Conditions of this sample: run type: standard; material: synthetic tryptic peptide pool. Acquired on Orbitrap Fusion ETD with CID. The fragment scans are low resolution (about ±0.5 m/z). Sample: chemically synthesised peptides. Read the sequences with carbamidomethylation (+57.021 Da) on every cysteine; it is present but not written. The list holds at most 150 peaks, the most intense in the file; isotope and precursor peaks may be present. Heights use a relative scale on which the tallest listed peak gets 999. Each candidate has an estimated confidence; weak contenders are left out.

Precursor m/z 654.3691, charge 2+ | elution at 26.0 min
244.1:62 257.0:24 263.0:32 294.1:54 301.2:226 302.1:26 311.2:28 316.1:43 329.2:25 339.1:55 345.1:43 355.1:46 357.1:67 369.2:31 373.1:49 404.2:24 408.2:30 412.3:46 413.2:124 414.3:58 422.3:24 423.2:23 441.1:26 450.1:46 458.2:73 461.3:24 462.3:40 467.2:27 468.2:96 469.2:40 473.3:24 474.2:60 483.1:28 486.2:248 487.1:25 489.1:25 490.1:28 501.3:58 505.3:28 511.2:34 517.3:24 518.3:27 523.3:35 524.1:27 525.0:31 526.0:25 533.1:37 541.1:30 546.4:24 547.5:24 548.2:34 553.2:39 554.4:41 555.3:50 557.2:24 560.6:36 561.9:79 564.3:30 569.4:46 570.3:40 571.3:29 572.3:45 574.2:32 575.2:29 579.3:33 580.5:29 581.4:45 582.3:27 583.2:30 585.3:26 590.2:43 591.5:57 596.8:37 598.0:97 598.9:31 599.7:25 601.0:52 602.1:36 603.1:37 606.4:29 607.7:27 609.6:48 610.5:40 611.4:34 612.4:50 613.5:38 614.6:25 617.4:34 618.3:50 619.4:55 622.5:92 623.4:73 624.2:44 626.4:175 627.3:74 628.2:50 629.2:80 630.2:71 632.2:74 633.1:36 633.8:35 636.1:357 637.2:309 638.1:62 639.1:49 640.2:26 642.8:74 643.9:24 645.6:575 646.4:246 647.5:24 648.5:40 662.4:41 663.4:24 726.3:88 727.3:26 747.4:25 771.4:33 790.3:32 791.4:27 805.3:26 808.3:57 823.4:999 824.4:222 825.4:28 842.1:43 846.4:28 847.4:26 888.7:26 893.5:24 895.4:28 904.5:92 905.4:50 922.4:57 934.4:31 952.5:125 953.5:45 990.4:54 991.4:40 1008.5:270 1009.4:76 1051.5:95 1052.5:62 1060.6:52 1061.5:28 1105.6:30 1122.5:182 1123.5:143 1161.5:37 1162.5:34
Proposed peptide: GKAFNQSLTLTK
Confidence: firm, 99%
Modified residues: none | Chemical formula: C58H98N16O18 | Theoretical neutral mass: 1306.7245 Da | Error: -0.7 ppm | Precursor neutral mass: 1306.724 Da
Labelled peaks: 462.3 (y4) | 662.4 (y6) | 904.5 (y8) | 1051.5 (y9) | 1122.5 (y10) | 257.0 (b3) | 404.2 (b4) | 518.3 (b5) | 846.4 (b8) | 1060.6 (b10) | 1161.5 (b11) | 645.6 (prec-H2O(2+)) | 905.4 (y8 iso1) | 1052.5 (y9 iso1) | 1061.5 (b10 iso1) | 1123.5 (y10 iso1) | 1162.5 (b11 iso1)